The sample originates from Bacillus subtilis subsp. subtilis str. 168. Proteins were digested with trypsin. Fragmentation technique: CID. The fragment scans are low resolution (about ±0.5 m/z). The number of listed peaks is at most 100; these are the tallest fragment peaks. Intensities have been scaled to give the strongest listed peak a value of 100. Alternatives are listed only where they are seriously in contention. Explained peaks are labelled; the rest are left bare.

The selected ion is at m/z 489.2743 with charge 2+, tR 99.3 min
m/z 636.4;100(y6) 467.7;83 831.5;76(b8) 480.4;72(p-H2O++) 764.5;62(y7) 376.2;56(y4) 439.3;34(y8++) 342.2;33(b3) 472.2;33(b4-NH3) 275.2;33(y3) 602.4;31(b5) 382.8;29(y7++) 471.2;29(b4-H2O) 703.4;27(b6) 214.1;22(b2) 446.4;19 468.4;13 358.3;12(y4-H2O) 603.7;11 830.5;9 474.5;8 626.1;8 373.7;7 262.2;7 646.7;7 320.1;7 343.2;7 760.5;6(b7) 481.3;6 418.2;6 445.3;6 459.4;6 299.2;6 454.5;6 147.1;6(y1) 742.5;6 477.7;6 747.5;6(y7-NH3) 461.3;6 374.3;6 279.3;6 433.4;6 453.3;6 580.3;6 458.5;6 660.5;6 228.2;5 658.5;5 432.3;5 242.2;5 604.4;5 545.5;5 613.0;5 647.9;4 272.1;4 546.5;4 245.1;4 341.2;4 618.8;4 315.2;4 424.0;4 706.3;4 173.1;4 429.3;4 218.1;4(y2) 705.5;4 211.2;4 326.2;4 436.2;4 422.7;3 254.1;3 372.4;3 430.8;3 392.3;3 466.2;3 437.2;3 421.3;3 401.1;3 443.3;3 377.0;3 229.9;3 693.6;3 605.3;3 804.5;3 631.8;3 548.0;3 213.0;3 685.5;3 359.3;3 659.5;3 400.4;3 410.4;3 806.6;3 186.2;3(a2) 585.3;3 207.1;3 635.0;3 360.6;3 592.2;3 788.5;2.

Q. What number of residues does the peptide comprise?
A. It contains 9 residues.

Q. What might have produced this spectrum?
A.
  [Carbamyl]-GIQFITGAK (confidence 90%)

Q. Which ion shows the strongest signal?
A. The ion y6 gives the peak at m/z 636.4; it corresponds to the last 6 residues (FITGAK), charge 1+.